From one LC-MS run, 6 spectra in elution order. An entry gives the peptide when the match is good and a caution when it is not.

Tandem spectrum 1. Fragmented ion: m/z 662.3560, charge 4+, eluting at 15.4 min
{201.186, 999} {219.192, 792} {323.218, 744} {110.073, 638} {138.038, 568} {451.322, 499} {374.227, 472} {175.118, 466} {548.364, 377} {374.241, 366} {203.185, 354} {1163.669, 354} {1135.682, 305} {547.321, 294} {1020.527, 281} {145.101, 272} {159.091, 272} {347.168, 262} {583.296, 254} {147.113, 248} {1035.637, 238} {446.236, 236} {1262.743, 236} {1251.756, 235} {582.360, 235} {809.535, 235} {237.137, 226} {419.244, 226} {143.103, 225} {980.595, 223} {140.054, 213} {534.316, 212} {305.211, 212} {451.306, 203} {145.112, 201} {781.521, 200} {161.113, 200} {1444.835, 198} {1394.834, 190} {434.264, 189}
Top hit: [iTRAQ8plex]-K[iTRAQ8plex]SQEIGAAVSSSATATTSSVR (50%); [iTRAQ8plex]-TQEDLELPIYDLDTIMK[iTRAQ8plex] via the M+1 peak (10%)
Peak assignments, taking the likeliest candidate:
{201.186, 999}[n/a] {219.192, 792}[n/a] {323.218, 744}[n/a] {110.073, 638}[n/a] {138.038, 568}[n/a] {451.322, 499}[n/a] {374.227, 472}[n/a] {175.118, 466}[y(1)] {548.364, 377}[n/a] {374.241, 366}[n/a] {203.185, 354}[n/a] {1163.669, 354}[n/a] {1135.682, 305}[n/a] {547.321, 294}[n/a] {1020.527, 281}[n/a] {145.101, 272}[n/a] {159.091, 272}[n/a] {347.168, 262}[n/a] {583.296, 254}[n/a] {147.113, 248}[n/a] {1035.637, 238}[n/a] {446.236, 236}[n/a] {1262.743, 236}[n/a] {1251.756, 235}[b(6)] {582.360, 235}[n/a] {809.535, 235}[n/a] {237.137, 226}[n/a] {419.244, 226}[n/a] {143.103, 225}[n/a] {980.595, 223}[n/a] {140.054, 213}[n/a] {534.316, 212}[n/a] {305.211, 212}[cleaved tag] {451.306, 203}[n/a] {145.112, 201}[n/a] {781.521, 200}[n/a] {161.113, 200}[n/a] {1444.835, 198}[n/a] {1394.834, 190}[n/a] {434.264, 189}[n/a]

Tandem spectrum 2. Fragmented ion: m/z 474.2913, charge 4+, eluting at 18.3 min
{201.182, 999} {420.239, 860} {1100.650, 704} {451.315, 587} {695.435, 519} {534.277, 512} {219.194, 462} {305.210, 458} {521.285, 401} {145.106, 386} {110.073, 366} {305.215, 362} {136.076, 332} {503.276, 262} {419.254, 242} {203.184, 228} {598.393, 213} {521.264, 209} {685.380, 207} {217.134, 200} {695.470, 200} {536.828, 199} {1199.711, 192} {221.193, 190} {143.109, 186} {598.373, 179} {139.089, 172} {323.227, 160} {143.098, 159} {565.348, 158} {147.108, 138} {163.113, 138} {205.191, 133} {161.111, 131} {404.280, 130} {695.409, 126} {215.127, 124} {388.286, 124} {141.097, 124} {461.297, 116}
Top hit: [iTRAQ8plex]-DTFK[iTRAQ8plex]VPFK[iTRAQ8plex] (95%)
Modified residues: an iTRAQ 8-plex tag on the N-terminus, an iTRAQ 8-plex tag on K4 and an iTRAQ 8-plex tag on K8
Stretches of unproven order: F3-K4, P6-F7
Peak assignments:
{201.182, 999}[n/a] {420.239, 860}[b(1)] {1100.650, 704}[b(4)] {451.315, 587}[y(1)] {695.435, 519}[y(3)] {534.277, 512}[n/a] {219.194, 462}[n/a] {305.210, 458}[cleaved tag] {521.285, 401}[b(2)] {145.106, 386}[n/a] {110.073, 366}[n/a] {305.215, 362}[n/a] {136.076, 332}[n/a] {503.276, 262}[b(2)-H2O] {419.254, 242}[n/a] {203.184, 228}[n/a] {598.393, 213}[n/a] {521.264, 209}[n/a] {685.380, 207}[n/a] {217.134, 200}[n/a] {695.470, 200}[n/a] {536.828, 199}[n/a] {1199.711, 192}[b(5)] {221.193, 190}[n/a] {143.109, 186}[n/a] {598.373, 179}[n/a] {139.089, 172}[n/a] {323.227, 160}[n/a] {143.098, 159}[n/a] {565.348, 158}[n/a] {147.108, 138}[n/a] {163.113, 138}[n/a] {205.191, 133}[n/a] {161.111, 131}[n/a] {404.280, 130}[n/a] {695.409, 126}[n/a] {215.127, 124}[n/a] {388.286, 124}[n/a] {141.097, 124}[n/a] {461.297, 116}[n/a]

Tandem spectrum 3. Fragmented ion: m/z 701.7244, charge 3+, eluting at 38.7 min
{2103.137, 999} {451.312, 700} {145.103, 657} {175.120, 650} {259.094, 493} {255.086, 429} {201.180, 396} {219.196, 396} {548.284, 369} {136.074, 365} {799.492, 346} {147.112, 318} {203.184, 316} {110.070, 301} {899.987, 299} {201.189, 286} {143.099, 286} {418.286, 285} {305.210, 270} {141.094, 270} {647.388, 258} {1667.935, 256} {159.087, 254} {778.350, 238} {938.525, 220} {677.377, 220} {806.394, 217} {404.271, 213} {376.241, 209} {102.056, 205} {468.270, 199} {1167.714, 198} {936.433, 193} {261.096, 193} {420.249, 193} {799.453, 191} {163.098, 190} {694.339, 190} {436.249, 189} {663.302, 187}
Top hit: [iTRAQ8plex]-MEELEVIRPLTLAER (50%)
Peak assignments:
{2103.137, 999}[n/a] {451.312, 700}[n/a] {145.103, 657}[n/a] {175.120, 650}[y(1)] {259.094, 493}[n/a] {255.086, 429}[n/a] {201.180, 396}[n/a] {219.196, 396}[n/a] {548.284, 369}[n/a] {136.074, 365}[n/a] {799.492, 346}[n/a] {147.112, 318}[n/a] {203.184, 316}[n/a] {110.070, 301}[n/a] {899.987, 299}[n/a] {201.189, 286}[n/a] {143.099, 286}[n/a] {418.286, 285}[n/a] {305.210, 270}[cleaved tag] {141.094, 270}[n/a] {647.388, 258}[n/a] {1667.935, 256}[y(14)] {159.087, 254}[n/a] {778.350, 238}[n/a] {938.525, 220}[y(8)-NH3] {677.377, 220}[n/a] {806.394, 217}[n/a] {404.271, 213}[n/a] {376.241, 209}[n/a] {102.056, 205}[Imm-E] {468.270, 199}[n/a] {1167.714, 198}[y(10)] {936.433, 193}[n/a] {261.096, 193}[n/a] {420.249, 193}[n/a] {799.453, 191}[y(7)] {163.098, 190}[n/a] {694.339, 190}[b(3)] {436.249, 189}[b(1)] {663.302, 187}[n/a]

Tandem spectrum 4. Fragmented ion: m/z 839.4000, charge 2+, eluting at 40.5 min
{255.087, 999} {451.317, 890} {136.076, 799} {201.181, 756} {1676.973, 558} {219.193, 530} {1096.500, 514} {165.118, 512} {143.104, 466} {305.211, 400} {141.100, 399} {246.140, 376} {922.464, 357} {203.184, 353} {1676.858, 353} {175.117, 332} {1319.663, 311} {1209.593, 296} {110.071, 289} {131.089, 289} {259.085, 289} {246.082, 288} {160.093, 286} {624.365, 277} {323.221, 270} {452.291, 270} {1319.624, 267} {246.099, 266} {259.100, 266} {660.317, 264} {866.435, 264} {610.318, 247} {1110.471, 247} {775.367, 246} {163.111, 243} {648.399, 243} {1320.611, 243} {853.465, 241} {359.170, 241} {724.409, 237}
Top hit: unknown

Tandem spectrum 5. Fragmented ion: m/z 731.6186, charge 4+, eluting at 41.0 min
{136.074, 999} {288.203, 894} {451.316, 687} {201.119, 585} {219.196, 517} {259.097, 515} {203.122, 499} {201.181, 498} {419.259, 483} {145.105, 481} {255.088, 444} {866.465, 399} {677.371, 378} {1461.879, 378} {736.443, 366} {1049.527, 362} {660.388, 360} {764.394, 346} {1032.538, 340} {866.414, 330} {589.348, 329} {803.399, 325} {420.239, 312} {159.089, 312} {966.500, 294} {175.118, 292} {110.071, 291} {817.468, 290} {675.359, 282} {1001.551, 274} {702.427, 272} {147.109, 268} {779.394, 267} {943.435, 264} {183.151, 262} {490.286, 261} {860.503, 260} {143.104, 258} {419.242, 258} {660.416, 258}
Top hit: [iTRAQ8plex]-VTSSSLDADAPLSEQTLTQAWATAR (60%)
Peak assignments:
{136.074, 999}[n/a] {288.203, 894}[n/a] {451.316, 687}[n/a] {201.119, 585}[n/a] {219.196, 517}[n/a] {259.097, 515}[n/a] {203.122, 499}[n/a] {201.181, 498}[n/a] {419.259, 483}[n/a] {145.105, 481}[n/a] {255.088, 444}[n/a] {866.465, 399}[n/a] {677.371, 378}[n/a] {1461.879, 378}[n/a] {736.443, 366}[n/a] {1049.527, 362}[n/a] {660.388, 360}[n/a] {764.394, 346}[n/a] {1032.538, 340}[n/a] {866.414, 330}[n/a] {589.348, 329}[n/a] {803.399, 325}[n/a] {420.239, 312}[n/a] {159.089, 312}[n/a] {966.500, 294}[n/a] {175.118, 292}[y(1)] {110.071, 291}[n/a] {817.468, 290}[n/a] {675.359, 282}[y(6)] {1001.551, 274}[n/a] {702.427, 272}[n/a] {147.109, 268}[n/a] {779.394, 267}[y(14)-H2O 2+] {943.435, 264}[n/a] {183.151, 262}[n/a] {490.286, 261}[n/a] {860.503, 260}[n/a] {143.104, 258}[n/a] {419.242, 258}[n/a] {660.416, 258}[n/a]

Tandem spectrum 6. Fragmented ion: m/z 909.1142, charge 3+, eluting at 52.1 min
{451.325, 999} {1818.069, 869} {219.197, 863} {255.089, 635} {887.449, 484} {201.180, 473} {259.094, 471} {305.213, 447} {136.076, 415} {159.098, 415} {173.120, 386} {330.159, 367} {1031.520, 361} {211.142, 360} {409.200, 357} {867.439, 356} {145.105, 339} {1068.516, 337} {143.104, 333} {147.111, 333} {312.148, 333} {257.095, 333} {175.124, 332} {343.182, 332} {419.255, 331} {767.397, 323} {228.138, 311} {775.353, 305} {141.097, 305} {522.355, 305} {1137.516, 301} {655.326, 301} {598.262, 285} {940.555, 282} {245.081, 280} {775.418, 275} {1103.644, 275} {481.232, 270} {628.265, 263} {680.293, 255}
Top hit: none found

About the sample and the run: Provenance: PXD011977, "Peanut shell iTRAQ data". Source species: Arachis hypogaea. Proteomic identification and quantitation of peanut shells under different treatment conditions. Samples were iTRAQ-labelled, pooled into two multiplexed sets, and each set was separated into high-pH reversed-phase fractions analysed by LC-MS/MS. The sample: run type: fraction series; material: shell; extract: high-pH reversed-phase peptide fraction; itraq channels: mixed treatment conditions. The sample was digested using trypsin. Run on TripleTOF 5600.